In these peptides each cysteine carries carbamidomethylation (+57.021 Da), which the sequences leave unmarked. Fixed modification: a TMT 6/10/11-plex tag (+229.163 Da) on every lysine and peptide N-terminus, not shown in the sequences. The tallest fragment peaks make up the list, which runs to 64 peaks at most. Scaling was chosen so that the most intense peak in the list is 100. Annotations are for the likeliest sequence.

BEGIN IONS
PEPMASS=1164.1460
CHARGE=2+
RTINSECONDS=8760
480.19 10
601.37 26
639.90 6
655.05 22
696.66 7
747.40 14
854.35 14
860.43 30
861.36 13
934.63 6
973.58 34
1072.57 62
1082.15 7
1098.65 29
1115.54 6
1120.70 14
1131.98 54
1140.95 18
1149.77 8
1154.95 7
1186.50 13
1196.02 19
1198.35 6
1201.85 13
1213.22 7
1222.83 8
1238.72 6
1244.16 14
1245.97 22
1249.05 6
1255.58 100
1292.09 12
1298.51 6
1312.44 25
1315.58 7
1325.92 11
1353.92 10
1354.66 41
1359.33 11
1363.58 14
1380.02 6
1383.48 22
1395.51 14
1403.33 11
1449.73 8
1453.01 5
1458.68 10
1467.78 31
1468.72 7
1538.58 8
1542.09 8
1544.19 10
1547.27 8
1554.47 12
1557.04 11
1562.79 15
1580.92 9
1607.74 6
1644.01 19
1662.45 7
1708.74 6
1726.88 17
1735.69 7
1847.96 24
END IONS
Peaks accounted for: b2 at 480.19 | y5 at 601.37 | b5 at 747.40 | b6 at 860.43 | b6+i at 861.36 | b7 at 973.58 | b8 at 1072.57 | precursor-H2O²⁺ at 1154.95 | y11 at 1255.58 | y12 at 1354.66 | y13-H2O at 1449.73 | y13 at 1467.78 | y13+i at 1468.72 | y14-H2O at 1562.79 | y14 at 1580.92 | b14 at 1726.88 | y17 at 1847.96
Peptide matches:
- SYPGLLIVPQSVQDNALQR [90%]
Elemental formula: C101[13C]4H172N27[15N]O31
Calculated mass: 2326.2848 Da
Intensity explained: 44%
Bond coverage: 6 of 18
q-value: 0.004
Protein: Myotubularin-related protein 5 (SBF1, O95248)
Neutral mass: 2326.277 Da

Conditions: Material from Homo sapiens was analysed. Proteins were digested with trypsin. How were the spectra acquired? On Orbitrap Fusion, using CID. The fragment scans are low resolution (about ±0.5 m/z).